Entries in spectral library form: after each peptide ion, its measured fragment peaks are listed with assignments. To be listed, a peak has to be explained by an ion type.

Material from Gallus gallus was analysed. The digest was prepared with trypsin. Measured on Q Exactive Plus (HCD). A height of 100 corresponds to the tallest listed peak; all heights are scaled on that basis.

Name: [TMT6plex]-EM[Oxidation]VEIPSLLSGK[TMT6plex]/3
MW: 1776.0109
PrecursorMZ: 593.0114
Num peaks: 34
102.055 6 E immonium
157.097 8 PS-28 internal
167.081 22 PS-18 internal
173.128 2 SL-28 internal
185.092 15 PS internal
201.123 3 SL internal
230.169 16 whole tag
280.164 17 IPS-18 internal
298.176 9 IPS internal
359.210 5 b1
376.275 15 y1
411.259 2 IPSL internal
433.296 50 y2
502.316 3 y3-18
506.247 12 b2
520.328 100 y3
541.317 3 b3-64
577.321 4 a3
605.313 14 b3
615.400 4 y4-18
633.411 34 y4
670.358 26 b4-64
706.359 5 a4
734.356 68 b4
746.496 5 y5
783.443 16 b5-64
819.444 9 a5
833.529 7 y6
847.439 55 b5
912.569 2 y7-18
930.582 9 y7
1013.514 17 b7-18
1031.529 10 b7
1144.614 5 b8
Confidence: 0.99

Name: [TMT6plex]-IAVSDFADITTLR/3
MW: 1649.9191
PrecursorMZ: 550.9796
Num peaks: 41
120.081 100 F immonium
158.091 4 y1-17
175.119 15 y1
185.091 2 TT-18 internal
187.144 3 IT-28 internal
191.117 3 FA-28 internal
201.123 8 DI-28 internal
203.065 3 SD internal
203.101 3 TT internal
215.138 3 IT internal
219.112 2 FA internal
229.118 2 DI internal
230.170 11 whole tag
235.107 5 DF-28 internal
263.102 2 DF internal
271.175 6 y2-17
288.203 3 y2
315.258 5 a1
334.137 3 DFA internal
343.253 12 b1
372.225 2 y3-17
389.249 8 y3
414.290 29 b2
472.286 2 y4-18
473.269 2 y4-17
485.361 2 a3
490.297 34 y4
513.358 19 b3
582.381 3 b4-18
585.371 2 y5-18
600.391 8 b4
603.381 25 y5
697.405 4 b5-18
700.395 3 y6-18
715.416 82 b5
718.406 33 y6
771.431 1 y7-18
789.443 14 y7
862.483 9 b6
936.511 3 y8
1048.546 10 b8
Confidence: 0.99

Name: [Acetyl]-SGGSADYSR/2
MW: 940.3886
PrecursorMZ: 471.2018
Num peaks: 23
102.055 16 a1
112.087 25 R-17 immonium
115.050 11 GG internal
136.076 19 Y immonium
145.061 13 GS internal
159.077 15 a2
169.061 66 b2-18
175.118 53 y1
184.070 15 GGS-18 internal
187.071 19 b2
202.082 10 GGS internal
226.082 12 b3-18
244.092 14 b3
251.104 10 YS internal
262.151 26 y2
274.102 11 SAD internal
313.115 15 b4-18
425.214 100 y3
499.179 11 b6-18
540.238 100 y4
611.277 53 y5
698.313 33 y6
755.331 12 y7
Confidence: 0.99

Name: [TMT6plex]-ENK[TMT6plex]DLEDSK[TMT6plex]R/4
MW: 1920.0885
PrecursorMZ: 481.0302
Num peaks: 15
112.087 8 R-17 immonium
158.092 9 y1-17
175.119 50 y1
230.170 39 whole tag
310.208 100 y3^2+
359.210 14 b1
367.721 27 y4^2+
415.759 9 b3^2+
473.273 67 b4^2+
476.528 10 precursor-18^4+
488.784 44 y6^2+
529.814 12 b5^2+
594.338 19 b6^2+
651.850 67 b7^2+
717.406 6 y4-17
Confidence: 0.99